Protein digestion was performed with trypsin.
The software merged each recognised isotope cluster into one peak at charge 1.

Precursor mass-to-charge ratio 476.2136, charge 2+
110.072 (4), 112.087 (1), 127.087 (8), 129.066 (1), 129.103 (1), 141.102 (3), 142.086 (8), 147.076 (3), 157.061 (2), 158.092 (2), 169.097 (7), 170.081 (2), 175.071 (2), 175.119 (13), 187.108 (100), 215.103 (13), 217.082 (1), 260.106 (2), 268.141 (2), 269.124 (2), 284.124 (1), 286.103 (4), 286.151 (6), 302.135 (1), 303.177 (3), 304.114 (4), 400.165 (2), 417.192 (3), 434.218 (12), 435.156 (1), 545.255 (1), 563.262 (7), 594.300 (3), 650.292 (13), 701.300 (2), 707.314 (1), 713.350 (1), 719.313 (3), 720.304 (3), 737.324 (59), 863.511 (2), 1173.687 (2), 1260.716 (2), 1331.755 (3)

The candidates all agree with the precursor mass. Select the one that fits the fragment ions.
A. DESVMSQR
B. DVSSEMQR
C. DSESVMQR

The answer is DVSSEMQR, option B. Matching b and y ions: 2 for A, 8 for B and 3 for C.

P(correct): 99%
Explained peaks: imm(R-NH3) at 112.087 | int(SS-CO) at 147.076 | int(SS-H2O) at 157.061 | y1-NH3 at 158.092 | int(SS) at 175.071 | y1 at 175.119 | a2 at 187.108 | b2 at 215.103 | int(SE) at 217.082 | int(MQ) at 260.106 | b3-H2O at 284.124 | int(SSE-H2O) at 286.103 | y2-NH3 at 286.151 | b3 at 302.135 | y2 at 303.177 | int(SSE) at 304.114 | y3-NH3 at 417.192 | y3 at 434.218 | int(SSEM) at 435.156 | y4-H2O at 545.255 | y4 at 563.262 | y5 at 650.292 | y6-H2O at 719.313 | y6-NH3 at 720.304 | y6 at 737.324